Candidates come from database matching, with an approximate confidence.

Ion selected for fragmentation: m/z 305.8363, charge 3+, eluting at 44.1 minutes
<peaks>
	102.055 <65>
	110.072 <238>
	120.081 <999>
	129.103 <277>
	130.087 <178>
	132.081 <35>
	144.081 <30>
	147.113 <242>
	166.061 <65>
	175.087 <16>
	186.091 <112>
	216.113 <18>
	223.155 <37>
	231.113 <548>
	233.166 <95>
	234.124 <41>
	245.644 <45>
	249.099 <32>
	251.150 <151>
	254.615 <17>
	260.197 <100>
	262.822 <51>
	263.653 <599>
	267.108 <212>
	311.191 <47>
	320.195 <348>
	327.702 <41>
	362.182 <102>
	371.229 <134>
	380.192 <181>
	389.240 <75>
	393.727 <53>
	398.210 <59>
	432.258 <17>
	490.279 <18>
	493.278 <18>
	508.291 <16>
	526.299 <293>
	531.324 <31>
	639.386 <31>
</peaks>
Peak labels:
102.055: a1
110.072: imm(H)
120.081: imm(F)
129.103: y1-H2O
130.087: y1-NH3
147.113: y1
223.155: int LH-CO
249.099: int HE-H2O
251.150: int LH
260.197: y2
262.822: y6+++
263.653: y4++
267.108: int HE
311.191: y5-H2O++
320.195: y5++
362.182: int LHE-H2O
371.229: y3-H2O
380.192: int LHE
389.240: y3
393.727: y6++
493.278: int LHEL
508.291: y4-H2O
526.299: y4
639.386: y5
Candidate: EFLHELK
Certainty: 0.99
Formula: C43H66N10O12
Calculated mass: 914.4862 Da
Error: +1.0 ppm
Matched intensity: 79%
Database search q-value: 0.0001
Order not shown by the fragments: none

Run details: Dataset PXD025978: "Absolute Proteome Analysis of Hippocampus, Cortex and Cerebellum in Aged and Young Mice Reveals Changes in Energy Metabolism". The sample analysed here came from Mus musculus. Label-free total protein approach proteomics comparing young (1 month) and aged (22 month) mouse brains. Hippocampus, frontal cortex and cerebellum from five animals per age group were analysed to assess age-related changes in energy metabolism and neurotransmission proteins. Sample details: strain: C57BL/10J; extract: SDS lysate, MED FASP LysC and trypsin digest. Proteins were digested with trypsin. Peptides were fragmented with HCD and the spectra were recorded on Q Exactive HF.